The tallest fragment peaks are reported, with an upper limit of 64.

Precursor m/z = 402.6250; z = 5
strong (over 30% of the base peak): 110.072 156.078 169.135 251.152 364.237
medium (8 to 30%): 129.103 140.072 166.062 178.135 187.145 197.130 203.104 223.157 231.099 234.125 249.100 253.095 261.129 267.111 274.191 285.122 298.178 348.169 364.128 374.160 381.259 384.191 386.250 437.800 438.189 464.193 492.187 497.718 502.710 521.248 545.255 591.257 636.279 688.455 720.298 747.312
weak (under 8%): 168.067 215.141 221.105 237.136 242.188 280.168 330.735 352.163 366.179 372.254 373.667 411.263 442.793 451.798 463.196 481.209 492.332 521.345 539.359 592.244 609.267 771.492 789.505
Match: IHLKPVTLLTEQDHVEH
Certainty: almost certain
Modified residues: none; Calculated monoisotopic mass: 2008.0742 Da; Error: +7.2 ppm; Intensity explained: 72%; Protein's organism: Homo sapiens; Order not fixed by the main ion series: I1-H2, P5-V6, T10-Q12
Explained peaks: 156.078 y1, 285.122 y2, 384.191 y3, 521.248 y4, 261.129 y4^2+, 636.279 y5, 497.718 y8^2+, 251.152 b2, 364.237 b3, 492.332 b4, 688.455 b6, 789.505 b7, 451.798 b8^2+, 267.111 y2-H2O, 366.179 y3-H2O, 747.312 y6-NH3, 373.667 y6-H2O^2+, 374.160 y6-NH3^2+, 438.189 y7-H2O^2+, 545.255 y9-H2O^2+, 771.492 b7-H2O, 386.250 b7-H2O^2+, 442.793 b8-H2O^2+, 223.157 a2, 169.135 internal-PV-CO, 187.145 internal-TL-CO, 197.130 internal-PV, 203.104 internal-TE-CO, 215.141 internal-TL, 231.099 internal-TE, 237.136 internal-HV, 242.188 internal-LK, 253.095 internal-DH, 280.168 internal-PVT-H2O, 298.178 internal-PVT, 352.163 internal-DHV, 411.263 internal-PVTL, 481.209 internal-DHVE, 110.072 Imm-H

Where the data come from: The sample originates from Homo sapiens. Peptides were fragmented with HCD.